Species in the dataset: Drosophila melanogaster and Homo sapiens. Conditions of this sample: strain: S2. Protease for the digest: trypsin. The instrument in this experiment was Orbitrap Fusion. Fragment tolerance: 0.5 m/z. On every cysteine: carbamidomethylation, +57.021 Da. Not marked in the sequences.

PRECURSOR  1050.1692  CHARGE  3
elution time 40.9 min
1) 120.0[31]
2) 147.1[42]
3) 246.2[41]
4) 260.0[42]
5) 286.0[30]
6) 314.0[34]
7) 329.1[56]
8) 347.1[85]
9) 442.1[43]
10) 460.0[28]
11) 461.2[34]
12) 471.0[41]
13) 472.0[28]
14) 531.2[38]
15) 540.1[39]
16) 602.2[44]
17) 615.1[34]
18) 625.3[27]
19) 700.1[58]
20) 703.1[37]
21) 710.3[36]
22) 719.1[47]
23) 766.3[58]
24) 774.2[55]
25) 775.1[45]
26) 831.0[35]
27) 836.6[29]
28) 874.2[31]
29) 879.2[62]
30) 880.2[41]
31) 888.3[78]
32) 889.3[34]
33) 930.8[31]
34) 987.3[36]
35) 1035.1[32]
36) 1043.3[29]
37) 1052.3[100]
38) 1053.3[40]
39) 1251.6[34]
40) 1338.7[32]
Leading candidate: MQSLQMCPEDESIIFSSLYN[Deamidated]TAAALTVK
Est. probability: 0.40
Also possible: MQSLQMCPEDESIIFSSLYNTAAALTVK with an M+1 precursor [0.15]; MQ[Deamidated]SLQMCPEDESIIFSSLYNTAAALTVK [0.05]; MQSLQ[Deamidated]MCPEDESIIFSSLYNTAAALTVK [0.05]
Fragment assignments, assuming the first: 1052.3 = y10; 347.1 = y3; 879.2 = b7; 774.2 = y8; 719.1 = b6; 602.2 = y6; 442.1 = b4-H2O or y4-H2O; 147.1 = y1; 260.0 = b2; 246.2 = y2; 880.2 = b7 isotope; 1053.3 = y10 isotope; 531.2 = y5; 120.0 = imm F; 460.0 = b4 or y4